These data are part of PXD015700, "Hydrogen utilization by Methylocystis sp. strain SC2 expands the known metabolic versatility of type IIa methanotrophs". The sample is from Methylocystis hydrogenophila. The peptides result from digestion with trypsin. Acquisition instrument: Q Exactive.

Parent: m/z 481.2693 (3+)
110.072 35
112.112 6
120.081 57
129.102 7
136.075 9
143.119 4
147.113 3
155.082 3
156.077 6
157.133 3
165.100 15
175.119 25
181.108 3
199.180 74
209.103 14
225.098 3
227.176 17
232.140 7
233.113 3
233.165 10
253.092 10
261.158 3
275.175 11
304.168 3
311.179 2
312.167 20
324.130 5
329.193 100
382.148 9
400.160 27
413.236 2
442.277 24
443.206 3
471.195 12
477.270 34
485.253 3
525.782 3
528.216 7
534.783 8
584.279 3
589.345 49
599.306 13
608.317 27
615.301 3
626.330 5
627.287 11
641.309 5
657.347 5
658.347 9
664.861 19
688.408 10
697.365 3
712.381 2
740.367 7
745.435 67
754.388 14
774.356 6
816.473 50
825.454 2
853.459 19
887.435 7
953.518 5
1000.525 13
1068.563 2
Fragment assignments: 175.119 (y1+), 232.140 (y2+), 329.193 (y3+), 165.100 (y3++), 442.277 (y4+), 589.345 (y5+), 688.408 (y6+), 745.435 (y7+), 816.473 (y8+), 477.270 (y9++), 1068.563 (y10+), 534.783 (y10++), 608.317 (y11++), 664.861 (y12++), 227.176 (b2+), 626.330 (b5+), 697.365 (b6+), 754.388 (b7+), 853.459 (b8+), 1000.525 (b9+), 312.167 (y3-NH3+), 525.782 (y10-H2O++), 599.306 (y11-H2O++), 199.180 (a2+), 155.082 (internal-PG), 181.108 (internal-HA-CO), 209.103 (internal-HA), 225.098 (internal-DH-CO), 233.165 (internal-LF-CO), 253.092 (internal-DH), 261.158 (internal-LF), 324.130 (internal-DHA), 400.160 (internal-FDH), 471.195 (internal-FDHA), 110.072 (imm. H), 120.081 (imm. F)
Best match: LLFDHAGVFLPGR (prob. 0.99)
PTMs: none
Share of listed intensity explained: 85%
Backbone bonds with an ion: 12 of 12
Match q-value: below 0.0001
Order not fixed by the main ion series: none